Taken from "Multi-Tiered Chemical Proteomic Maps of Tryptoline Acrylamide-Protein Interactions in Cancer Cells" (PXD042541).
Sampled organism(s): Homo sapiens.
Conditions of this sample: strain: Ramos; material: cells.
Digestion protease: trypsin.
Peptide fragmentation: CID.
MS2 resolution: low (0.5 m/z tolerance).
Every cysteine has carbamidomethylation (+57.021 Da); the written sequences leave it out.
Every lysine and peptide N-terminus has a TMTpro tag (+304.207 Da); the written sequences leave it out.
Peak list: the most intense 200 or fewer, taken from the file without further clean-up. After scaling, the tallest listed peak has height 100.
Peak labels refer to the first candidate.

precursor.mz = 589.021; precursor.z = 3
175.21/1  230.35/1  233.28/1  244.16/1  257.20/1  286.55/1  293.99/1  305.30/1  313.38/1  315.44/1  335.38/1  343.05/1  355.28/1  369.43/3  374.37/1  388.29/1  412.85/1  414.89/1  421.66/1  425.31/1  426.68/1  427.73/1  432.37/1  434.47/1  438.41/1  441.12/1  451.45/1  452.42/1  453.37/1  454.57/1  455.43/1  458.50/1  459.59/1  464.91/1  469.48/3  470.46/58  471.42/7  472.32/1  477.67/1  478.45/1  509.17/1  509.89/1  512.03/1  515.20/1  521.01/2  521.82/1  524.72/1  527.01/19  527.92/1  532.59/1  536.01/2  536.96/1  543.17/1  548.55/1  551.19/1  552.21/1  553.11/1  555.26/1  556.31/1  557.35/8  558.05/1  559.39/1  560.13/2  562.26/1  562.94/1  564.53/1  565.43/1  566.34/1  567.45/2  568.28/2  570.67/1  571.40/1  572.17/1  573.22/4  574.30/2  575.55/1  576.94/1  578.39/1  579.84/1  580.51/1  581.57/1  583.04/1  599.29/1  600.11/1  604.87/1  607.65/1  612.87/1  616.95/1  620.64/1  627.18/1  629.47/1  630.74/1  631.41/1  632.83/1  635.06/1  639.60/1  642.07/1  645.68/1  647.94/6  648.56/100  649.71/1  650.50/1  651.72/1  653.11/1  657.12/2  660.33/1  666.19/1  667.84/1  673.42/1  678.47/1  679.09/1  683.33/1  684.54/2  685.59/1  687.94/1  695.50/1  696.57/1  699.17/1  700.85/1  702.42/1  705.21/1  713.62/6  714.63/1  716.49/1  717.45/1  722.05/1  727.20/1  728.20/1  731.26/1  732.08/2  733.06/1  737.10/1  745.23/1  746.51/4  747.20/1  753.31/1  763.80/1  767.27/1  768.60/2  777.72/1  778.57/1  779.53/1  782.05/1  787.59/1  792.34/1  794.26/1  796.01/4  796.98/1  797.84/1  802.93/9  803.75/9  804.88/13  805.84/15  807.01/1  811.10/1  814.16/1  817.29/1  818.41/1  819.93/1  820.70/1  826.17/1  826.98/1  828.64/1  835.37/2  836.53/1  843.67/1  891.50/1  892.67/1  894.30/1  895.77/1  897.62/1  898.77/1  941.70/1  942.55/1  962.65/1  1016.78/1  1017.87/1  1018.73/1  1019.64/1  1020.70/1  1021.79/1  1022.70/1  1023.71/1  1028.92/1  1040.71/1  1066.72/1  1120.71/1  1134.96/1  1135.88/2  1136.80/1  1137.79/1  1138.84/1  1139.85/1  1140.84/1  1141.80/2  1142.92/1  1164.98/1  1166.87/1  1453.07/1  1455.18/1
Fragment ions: b1^2+ (369.43), b3^2+ (469.48), y4 (470.46), b4^2+ (527.01), y5-17 (568.28), b6^2+ (648.56), y6 (713.62), y6 isotope (714.63), b8^2+ (746.51), b9^2+ (796.01)
Proposed peptide: KSLDQDPVVR
Confidence: 0.99
Share of listed intensity explained: 53%; Bonds covered: 6 of 9; Protein's organism: Homo sapiens; Observed mass: 1764.041 Da; Residues the ladder does not order: S2-L3, Q5-D6, P7-V8